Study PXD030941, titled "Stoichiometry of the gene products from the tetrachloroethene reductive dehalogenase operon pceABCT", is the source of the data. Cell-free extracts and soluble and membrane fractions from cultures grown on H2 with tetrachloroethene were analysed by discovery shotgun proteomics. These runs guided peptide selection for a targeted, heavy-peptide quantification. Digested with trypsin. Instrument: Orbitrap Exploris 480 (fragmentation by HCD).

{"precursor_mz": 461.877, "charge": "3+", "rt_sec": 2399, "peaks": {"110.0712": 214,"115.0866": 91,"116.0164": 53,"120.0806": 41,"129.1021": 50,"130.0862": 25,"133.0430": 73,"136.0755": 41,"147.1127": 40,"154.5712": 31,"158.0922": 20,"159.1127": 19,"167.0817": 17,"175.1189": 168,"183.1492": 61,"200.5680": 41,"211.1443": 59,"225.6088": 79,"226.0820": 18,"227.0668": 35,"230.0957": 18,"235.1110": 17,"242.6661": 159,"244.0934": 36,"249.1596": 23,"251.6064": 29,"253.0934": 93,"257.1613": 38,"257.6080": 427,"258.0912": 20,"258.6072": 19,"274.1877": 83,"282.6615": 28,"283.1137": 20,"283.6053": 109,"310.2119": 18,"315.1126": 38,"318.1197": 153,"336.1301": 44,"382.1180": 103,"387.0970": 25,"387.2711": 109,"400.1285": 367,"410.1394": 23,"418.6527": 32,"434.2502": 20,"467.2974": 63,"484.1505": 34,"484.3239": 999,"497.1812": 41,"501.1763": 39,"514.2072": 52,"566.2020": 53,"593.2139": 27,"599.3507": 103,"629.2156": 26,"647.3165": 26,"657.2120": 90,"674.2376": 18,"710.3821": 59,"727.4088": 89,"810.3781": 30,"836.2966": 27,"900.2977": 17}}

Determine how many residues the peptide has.
11 residues.

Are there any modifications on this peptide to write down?
Yes, it is modified: oxidation on M3 and carbamidomethylation on C5.

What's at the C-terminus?
Arginine, R.

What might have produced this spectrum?
1. HDM[Oxidation]PC[Carbamidomethyl]QDPIVR, 99%

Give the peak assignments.
imm. H at 110.0712, imm. C(cam) at 133.0430, y1-NH3 at 158.0922, y1 at 175.1189, PI-CO internal at 183.1492, b3(2+) at 200.5680, PI internal at 211.1443, PC[Carbamidomethyl]-CO internal at 230.0957, y4(2+) at 242.6661, QD internal at 244.0934, b2 at 253.0934, y2-NH3 at 257.1613, PC[Carbamidomethyl] internal at 258.0912, y2 at 274.1877, PIV internal at 310.2119, b3-CH4SO at 336.1301, b3-H2O at 382.1180, y3 at 387.2711, b3 at 400.1285, y4-NH3 at 467.2974, y4 at 484.3239, b4 at 497.1812, PC[Carbamidomethyl]QD internal at 501.1763, b5-CH4SO at 593.2139, y5 at 599.3507, a5 at 629.2156, b5 at 657.2120, y6-NH3 at 710.3821, y6 at 727.4088, b7-CH4SO at 836.2966, b7 at 900.2977

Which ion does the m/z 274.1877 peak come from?
The peak at m/z 274.1877 is y2: the last 2 residues (VR), charge 1+.

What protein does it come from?
NADPH-dependent glutamate synthase (gltA, A0A857DIQ5), residues 8 to 18.